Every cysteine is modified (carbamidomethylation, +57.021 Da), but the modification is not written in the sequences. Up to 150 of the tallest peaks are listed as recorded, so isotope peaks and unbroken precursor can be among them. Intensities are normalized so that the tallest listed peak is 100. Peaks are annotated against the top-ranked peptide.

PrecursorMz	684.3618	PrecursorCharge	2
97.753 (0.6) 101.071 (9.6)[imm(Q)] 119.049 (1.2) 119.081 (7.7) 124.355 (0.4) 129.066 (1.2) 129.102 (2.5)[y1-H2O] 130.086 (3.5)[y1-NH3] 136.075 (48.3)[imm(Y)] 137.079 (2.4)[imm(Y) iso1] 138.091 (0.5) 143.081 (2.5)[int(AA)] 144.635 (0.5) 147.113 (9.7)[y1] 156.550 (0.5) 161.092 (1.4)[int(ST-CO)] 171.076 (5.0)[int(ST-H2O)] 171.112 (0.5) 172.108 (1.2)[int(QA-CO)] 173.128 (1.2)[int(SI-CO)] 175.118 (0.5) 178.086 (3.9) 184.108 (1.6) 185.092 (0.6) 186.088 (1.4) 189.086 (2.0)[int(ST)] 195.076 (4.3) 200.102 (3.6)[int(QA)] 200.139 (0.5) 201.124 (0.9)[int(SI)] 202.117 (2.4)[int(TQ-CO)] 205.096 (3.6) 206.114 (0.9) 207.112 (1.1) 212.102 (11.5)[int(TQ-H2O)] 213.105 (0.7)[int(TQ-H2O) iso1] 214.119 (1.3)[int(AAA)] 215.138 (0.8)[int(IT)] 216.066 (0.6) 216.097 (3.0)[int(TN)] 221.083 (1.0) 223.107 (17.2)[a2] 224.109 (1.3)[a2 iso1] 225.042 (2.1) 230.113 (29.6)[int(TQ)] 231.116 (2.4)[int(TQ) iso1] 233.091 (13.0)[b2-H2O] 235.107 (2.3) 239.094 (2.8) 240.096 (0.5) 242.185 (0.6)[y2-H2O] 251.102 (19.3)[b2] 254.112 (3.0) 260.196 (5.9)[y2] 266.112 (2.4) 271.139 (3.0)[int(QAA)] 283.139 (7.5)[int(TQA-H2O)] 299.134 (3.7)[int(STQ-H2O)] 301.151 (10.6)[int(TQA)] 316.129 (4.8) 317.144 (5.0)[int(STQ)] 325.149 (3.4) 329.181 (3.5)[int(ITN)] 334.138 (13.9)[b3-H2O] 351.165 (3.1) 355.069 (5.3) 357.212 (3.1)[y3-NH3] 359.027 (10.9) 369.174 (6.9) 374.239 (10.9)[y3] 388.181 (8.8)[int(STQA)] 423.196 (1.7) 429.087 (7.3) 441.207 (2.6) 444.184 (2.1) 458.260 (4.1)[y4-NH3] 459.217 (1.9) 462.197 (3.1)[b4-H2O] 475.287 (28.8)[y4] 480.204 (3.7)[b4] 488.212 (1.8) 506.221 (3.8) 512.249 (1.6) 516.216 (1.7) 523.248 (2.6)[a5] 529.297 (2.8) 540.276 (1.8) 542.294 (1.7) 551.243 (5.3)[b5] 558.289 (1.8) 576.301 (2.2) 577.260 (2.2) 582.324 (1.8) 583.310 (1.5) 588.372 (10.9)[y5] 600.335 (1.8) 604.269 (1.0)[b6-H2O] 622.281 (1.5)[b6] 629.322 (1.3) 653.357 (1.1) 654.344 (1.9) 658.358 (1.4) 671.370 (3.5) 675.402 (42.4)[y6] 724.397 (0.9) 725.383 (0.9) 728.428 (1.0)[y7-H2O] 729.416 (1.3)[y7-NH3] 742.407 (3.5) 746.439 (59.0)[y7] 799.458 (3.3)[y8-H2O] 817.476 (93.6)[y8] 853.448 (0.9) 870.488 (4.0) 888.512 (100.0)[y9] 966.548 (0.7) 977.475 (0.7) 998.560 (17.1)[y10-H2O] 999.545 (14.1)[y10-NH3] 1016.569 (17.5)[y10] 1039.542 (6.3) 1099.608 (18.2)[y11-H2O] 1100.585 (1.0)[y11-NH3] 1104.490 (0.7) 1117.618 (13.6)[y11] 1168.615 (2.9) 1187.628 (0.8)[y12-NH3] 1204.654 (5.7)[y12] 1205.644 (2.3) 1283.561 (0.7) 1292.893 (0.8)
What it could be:
1) YSTQAAASITNIK (prob. 99%)
Calculated mass: 1366.7092 Da; Share of listed intensity explained: 82%; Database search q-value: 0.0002; Order not fixed by the main ion series: none

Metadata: Sample origin: Flavobacterium johnsoniae. Recorded for this sample: strain: CJ1827 (streptomycin-resistant derivative of ATCC 17061); material: cell lysate; medium: Casitone Yeast Extract (CYE); extract: anti-GFP co-immunoprecipitation after DSSO cross-linking. The protein sample was treated with trypsin for digestion. Instrument = Q Exactive Plus. These are deconvoluted peaks, so an ion of higher charge, the precursor included, can appear at its 1+ m/z.